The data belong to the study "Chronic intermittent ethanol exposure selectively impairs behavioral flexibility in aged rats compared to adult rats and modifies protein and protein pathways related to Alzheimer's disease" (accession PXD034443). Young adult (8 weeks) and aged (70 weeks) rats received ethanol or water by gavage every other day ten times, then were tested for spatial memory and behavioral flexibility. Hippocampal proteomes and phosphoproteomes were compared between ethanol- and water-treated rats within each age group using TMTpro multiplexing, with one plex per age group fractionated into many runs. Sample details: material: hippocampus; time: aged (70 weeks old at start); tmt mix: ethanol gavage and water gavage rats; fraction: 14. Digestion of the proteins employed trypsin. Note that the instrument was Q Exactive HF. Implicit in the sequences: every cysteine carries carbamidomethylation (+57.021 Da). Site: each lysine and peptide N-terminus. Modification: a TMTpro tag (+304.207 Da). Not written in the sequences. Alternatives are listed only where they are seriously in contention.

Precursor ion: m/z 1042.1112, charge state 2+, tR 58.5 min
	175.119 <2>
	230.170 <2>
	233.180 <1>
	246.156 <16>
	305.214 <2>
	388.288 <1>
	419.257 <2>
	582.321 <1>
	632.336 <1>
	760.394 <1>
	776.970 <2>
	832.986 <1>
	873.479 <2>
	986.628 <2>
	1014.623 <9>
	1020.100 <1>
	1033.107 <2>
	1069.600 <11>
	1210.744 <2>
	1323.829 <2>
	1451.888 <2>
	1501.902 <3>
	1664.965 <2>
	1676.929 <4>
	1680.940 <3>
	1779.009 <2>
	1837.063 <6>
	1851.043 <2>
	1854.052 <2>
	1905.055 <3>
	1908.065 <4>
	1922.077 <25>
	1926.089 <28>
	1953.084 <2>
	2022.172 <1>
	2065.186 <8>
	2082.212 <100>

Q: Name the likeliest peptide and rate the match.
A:
#1 NYKPVLQTIGDAR [high]

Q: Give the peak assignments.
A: y2 at 246.156, y10 at 1069.600, b3 at 1014.623, y11 at 1501.902, y1 at 175.119, a3 at 986.628, b7 at 1451.888, b1 at 419.257, y12 at 1664.965, b5 at 1210.744, precursor-H2O(2+) at 1033.107, y8 at 873.479, tag ion at 305.214, b8(2+) at 776.970, b6 at 1323.829, y12(2+) at 832.986, y6 at 632.336, b2 at 582.321, y7 at 760.394

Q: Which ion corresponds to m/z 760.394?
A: m/z 760.394 = y7; the last 7 residues (QTIGDAR), charge 1+.

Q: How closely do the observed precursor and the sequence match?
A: The theoretical value, m/z 1042.1114, yields a relative error of -0.2 ppm.

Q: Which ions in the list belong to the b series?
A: b1, b2, b3, b5, b6, b7 and b8.

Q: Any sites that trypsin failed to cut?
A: Count: 0.